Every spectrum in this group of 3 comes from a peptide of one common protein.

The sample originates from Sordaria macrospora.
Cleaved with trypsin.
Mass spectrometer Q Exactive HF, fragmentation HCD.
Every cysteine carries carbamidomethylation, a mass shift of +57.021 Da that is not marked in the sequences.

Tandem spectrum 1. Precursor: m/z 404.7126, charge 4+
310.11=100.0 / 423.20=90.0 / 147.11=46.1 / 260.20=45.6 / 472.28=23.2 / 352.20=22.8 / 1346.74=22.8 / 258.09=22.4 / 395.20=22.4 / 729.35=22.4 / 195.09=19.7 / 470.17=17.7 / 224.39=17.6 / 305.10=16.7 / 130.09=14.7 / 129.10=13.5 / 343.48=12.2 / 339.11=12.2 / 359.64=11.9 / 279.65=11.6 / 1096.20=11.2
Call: HGDIITIHPCPDIK (very strong)
Peak assignments:
129.10  y_1-H2O
130.09  y_1-NH3
147.11  y_1
195.09  b_2
258.09  internal-PC
260.20  y_2
310.11  b_3
352.20  internal-TIH
395.20  a_4
423.20  b_4
472.28  y_4

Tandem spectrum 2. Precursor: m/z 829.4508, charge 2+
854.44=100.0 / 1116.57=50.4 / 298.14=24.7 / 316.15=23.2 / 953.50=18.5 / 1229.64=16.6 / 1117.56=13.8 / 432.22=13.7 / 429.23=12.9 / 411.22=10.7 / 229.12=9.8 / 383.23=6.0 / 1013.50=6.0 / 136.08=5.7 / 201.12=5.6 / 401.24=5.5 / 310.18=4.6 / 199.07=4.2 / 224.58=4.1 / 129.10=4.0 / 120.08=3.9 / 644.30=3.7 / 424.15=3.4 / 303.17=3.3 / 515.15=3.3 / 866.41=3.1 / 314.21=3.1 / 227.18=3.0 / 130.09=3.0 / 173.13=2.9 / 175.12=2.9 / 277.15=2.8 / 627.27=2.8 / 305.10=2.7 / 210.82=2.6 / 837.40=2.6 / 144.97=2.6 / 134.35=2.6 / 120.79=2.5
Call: LDSLIYVPLPDEAGR (very strong)
Peak assignments:
136.08  immonium Y
175.12  y_1
201.12  a_2
227.18  internal-LI
229.12  b_2
277.15  internal-IY
298.14  b_3-H2O
303.17  y_3
314.21  internal-SLI
316.15  b_3
401.24  a_4
411.22  b_4-H2O
429.23  b_4
432.22  y_4
627.27  y_6-NH3
644.30  y_6
837.40  y_8-NH3
854.44  y_8
953.50  y_9
1116.57  y_10
1229.64  y_11

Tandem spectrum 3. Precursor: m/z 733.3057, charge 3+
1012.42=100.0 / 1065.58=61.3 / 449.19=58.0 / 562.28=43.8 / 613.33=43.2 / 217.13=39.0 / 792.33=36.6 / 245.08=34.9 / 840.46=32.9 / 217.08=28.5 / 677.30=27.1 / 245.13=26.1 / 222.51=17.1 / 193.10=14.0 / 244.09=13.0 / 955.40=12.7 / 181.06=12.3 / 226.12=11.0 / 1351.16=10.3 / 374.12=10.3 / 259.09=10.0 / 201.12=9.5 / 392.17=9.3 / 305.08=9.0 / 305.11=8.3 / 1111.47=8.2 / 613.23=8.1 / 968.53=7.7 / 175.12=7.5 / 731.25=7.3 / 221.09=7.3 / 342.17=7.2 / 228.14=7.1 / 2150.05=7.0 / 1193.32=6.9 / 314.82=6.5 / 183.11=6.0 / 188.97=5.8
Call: DEEENNLNEVGYDDIGGCR (very strong)
Peak assignments:
175.12  y_1
193.10  internal-GY-CO
217.08  a_2
221.09  internal-GY
228.14  internal-NL
244.09  internal-EN
245.08  b_2
259.09  internal-EE
374.12  b_3
392.17  y_3
449.19  y_4
562.28  y_5
677.30  y_6
731.25  b_6
792.33  y_7
955.40  y_8
1012.42  y_9
1111.47  y_10

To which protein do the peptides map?
CDC48 protein (SMACR_00109, A0A8S8ZNS3).

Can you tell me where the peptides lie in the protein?
HGDIITIHPCPDIK (116-129), DEEENNLNEVGYDDIGGCR (212-230), LDSLIYVPLPDEAGR (660-674).

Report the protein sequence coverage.
48 out of 824 residues (6%).